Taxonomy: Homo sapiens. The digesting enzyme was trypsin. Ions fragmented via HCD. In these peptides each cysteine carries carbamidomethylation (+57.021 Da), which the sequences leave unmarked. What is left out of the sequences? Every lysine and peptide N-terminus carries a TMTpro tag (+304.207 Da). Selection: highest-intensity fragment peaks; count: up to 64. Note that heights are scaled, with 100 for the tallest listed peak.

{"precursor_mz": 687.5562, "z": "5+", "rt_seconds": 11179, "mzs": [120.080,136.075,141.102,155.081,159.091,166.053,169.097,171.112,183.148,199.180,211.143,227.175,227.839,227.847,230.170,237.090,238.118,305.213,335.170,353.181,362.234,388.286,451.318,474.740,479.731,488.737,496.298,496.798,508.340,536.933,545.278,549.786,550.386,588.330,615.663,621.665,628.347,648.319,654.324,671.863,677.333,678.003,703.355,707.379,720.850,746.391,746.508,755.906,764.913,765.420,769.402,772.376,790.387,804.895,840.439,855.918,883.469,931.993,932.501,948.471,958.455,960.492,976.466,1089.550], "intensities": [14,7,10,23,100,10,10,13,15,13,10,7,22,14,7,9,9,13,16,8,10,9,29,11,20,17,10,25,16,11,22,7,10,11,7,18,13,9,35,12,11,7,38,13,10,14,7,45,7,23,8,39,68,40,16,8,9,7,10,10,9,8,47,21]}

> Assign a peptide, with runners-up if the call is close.
GPEDSWLLLSAPGPTPASPRPAS[+79.9663]PCGK (prob. 98%)

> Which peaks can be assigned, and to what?
- immonium W, 159.091
- b5, 790.387
- b6, 976.466
- y12-98^2+, 755.906
- y12^2+, 804.895
- b5-18, 772.376
- b4, 703.355
- y16^3+, 654.324
- y1, 451.318
- y4, 765.420
- int. PG, 155.081
- b7, 1089.550
- y2, 508.340
- y11-98^2+, 707.379
- intact tag, 305.213
- int. LL-28, 199.180
- y9-98^2+, 628.347
- y10-98^2+, 671.863
- b3, 588.330
- y12^3+, 536.933
- y9^2+, 677.333
- y10^2+, 720.850
- int. AP, 169.097
- a6, 948.471
- int. AP-28, 141.102
- b1, 362.234
- y16-98^2+ iso1, 932.501
- b6-18, 958.455
- y15-98^2+, 883.469
- int. PGPT, 353.181
- y16-98^2+, 931.993
- y17^3+, 678.003
- int. LL, 227.175

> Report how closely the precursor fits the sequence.
Theory gives m/z 687.5552; the error is then +1.4 ppm.